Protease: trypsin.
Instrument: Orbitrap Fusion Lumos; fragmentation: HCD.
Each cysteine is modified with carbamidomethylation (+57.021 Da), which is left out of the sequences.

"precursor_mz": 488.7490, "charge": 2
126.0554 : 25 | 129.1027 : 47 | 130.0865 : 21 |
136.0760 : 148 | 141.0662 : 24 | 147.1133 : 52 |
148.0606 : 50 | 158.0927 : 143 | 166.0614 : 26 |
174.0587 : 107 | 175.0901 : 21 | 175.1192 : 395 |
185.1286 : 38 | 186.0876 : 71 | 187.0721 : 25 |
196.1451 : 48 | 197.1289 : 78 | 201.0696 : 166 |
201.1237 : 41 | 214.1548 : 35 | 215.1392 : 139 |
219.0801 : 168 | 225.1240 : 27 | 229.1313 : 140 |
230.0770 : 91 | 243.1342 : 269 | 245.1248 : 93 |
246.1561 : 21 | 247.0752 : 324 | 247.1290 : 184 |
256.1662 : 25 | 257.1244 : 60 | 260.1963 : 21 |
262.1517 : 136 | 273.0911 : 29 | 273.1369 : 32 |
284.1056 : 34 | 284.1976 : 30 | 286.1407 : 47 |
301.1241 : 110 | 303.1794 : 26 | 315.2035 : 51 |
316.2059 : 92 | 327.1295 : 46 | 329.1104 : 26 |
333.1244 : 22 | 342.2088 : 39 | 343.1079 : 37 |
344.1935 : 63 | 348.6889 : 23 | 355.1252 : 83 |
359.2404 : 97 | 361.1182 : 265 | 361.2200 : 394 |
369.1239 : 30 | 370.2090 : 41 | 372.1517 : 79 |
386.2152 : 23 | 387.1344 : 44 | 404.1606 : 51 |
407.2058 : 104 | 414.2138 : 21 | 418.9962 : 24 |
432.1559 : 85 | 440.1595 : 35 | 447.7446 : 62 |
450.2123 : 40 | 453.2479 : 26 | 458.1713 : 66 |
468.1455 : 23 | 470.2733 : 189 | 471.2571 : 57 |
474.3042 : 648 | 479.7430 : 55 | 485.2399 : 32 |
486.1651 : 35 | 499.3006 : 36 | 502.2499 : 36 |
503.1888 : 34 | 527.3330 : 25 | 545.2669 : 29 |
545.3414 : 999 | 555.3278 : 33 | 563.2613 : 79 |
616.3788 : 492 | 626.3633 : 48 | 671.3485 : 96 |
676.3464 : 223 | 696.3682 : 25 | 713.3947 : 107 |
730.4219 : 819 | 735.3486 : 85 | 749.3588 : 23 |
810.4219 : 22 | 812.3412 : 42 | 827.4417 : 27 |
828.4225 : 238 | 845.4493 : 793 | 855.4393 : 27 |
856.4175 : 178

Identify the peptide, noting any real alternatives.
1. MDNAAIVSR [99%]

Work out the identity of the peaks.
y1-NH3 at 158.0927 | y1 at 175.1192 | internal AI at 185.1286 | internal NA at 186.0876 | a2 at 219.0801 | internal DN at 230.0770 | y2-NH3 at 245.1248 | b2 at 247.0752 | internal AAI at 256.1662 | internal NAA at 257.1244 | y2 at 262.1517 | internal AIV at 284.1976 | a3 at 333.1244 | b3-H2O at 343.1079 | y3-NH3 at 344.1935 | b3 at 361.1182 | y3 at 361.2200 | internal NAAI at 370.2090 | internal DNAA at 372.1517 | a4 at 404.1606 | b4 at 432.1559 | y4 at 474.3042 | precursor-H2O++ at 479.7430 | b5-NH3 at 486.1651 | b5 at 503.1888 | y5-H2O at 527.3330 | y5 at 545.3414 | y6 at 616.3788 | y7-NH3 at 713.3947 | y7 at 730.4219 | y8-H2O at 827.4417 | y8-NH3 at 828.4225 | y8 at 845.4493

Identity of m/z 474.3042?
m/z 474.3042 is identified as y4, representing the last 4 residues (IVSR), charge 1+.

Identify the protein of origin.
Acetylornithine aminotransferase (argD, Q2RG65), residues 1 to 9 (shared; other genes: 1).

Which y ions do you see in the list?
y1, y2, y3, y4, y5, y6, y7 and y8.